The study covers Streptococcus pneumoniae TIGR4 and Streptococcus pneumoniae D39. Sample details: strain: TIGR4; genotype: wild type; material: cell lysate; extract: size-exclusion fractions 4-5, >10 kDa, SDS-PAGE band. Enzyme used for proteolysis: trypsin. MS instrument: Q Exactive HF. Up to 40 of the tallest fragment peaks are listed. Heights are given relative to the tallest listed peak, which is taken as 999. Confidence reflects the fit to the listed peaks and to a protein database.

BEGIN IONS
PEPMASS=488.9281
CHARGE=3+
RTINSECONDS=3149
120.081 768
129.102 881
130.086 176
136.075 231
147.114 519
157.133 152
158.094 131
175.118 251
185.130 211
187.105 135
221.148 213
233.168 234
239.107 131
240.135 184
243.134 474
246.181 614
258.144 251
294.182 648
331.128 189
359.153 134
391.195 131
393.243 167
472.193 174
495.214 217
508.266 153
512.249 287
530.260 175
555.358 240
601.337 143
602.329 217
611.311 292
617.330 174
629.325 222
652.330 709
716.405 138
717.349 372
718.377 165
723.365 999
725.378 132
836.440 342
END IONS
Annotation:
  147.114 y_1
  294.182 y_2
  393.243 y_3
  652.330 y_6
  723.365 y_7
  836.440 y_8
  258.144 b_2
  530.260 b_5
  629.325 b_6
  129.102 y_1-H2O
  130.086 y_1-NH3
  240.135 b_2-H2O
  512.249 b_5-H2O
  611.311 b_6-H2O
  725.378 b_7-NH3
  157.133 int IA-CO
  185.130 int IA
  359.153 int GSDV
  120.081 F immonium
Ranked matches: {"EKGQSVIAGSDVFK": "high, 99%"}
Calculated monoisotopic mass: 1463.7620 Da; Precursor error: +0.3 ppm; Matched intensity: 61%; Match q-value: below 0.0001; Protein: Alanine--tRNA ligase (alaS, Q97Q48); Residues: 383-396; Species: Streptococcus pneumoniae; Order not fixed by the main ion series: E1-K2, G3-S5, G9-D11